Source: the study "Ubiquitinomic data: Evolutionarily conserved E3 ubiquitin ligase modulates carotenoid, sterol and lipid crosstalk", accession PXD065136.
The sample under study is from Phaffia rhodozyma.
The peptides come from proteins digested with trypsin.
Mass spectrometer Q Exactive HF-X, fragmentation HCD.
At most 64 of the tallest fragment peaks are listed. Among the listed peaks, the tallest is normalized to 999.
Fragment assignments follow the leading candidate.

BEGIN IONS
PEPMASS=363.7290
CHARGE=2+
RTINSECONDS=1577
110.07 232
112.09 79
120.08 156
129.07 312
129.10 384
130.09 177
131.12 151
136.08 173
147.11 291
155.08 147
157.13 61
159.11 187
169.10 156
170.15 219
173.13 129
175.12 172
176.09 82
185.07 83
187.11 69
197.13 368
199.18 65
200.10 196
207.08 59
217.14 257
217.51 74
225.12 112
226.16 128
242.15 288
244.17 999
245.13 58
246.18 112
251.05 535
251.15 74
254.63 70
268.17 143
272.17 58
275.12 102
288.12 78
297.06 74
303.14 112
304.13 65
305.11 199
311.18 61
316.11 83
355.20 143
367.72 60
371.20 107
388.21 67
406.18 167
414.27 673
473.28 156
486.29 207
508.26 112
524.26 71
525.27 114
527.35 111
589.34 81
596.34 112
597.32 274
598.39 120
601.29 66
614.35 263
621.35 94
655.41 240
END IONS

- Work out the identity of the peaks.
  147.11: y1, 246.18: y2, 414.27: y4, 527.35: y5, 598.39: y6, 655.41: y7, 129.07: b2, 200.10: b3, 129.10: y1-18, 130.09: y1-17, 242.15: int(GAL), 268.17: int(PAV)

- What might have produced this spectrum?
  AGALPAVK
Confidence: near certain, 99%
Other candidates: none